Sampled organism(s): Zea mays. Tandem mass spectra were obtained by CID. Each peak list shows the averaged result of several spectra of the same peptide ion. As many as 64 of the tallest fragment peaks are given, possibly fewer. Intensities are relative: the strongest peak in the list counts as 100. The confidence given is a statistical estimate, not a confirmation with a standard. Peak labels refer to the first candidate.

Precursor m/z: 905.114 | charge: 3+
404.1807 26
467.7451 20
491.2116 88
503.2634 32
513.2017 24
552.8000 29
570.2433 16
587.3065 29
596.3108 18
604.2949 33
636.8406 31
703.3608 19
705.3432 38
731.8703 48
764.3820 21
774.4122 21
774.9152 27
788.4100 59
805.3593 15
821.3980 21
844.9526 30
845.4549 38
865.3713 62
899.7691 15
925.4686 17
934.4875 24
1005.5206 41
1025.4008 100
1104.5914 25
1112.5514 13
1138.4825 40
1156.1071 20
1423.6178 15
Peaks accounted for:
404.1807	y3 +NDR
491.2116	y4 +S
604.2949	y5 +I
705.3432	y6 +T
865.3713	y7 +C[+57.0215]
1025.4008	y8 +C[+57.0215]
513.2017	y8^2+
1138.4825	y9 +L
1423.6178	y12 +DGL
805.3593	y14^2+ +SV
764.3820	b7
821.3980	b8 +G
934.4875	b9 +L
467.7451	b9^2+
1005.5206	b10 +A
503.2634	b10^2+
1104.5914	b11 +V
552.8000	b11^2+
596.3108	b12^2+ +S
703.3608	b14^2+ +VD
731.8703	b15^2+ +G
788.4100	b16^2+ +L
844.9526	b17^2+ +L
587.3065	b12-H2O^2+
636.8406	b13-H2O^2+
845.4549	b17^2+ 13C
Peptide: SHLSPIEGLAVSVDGLLC[+57.0215]C[+57.0215]TISNDR
Certainty: 99%
Other possibilities: n/a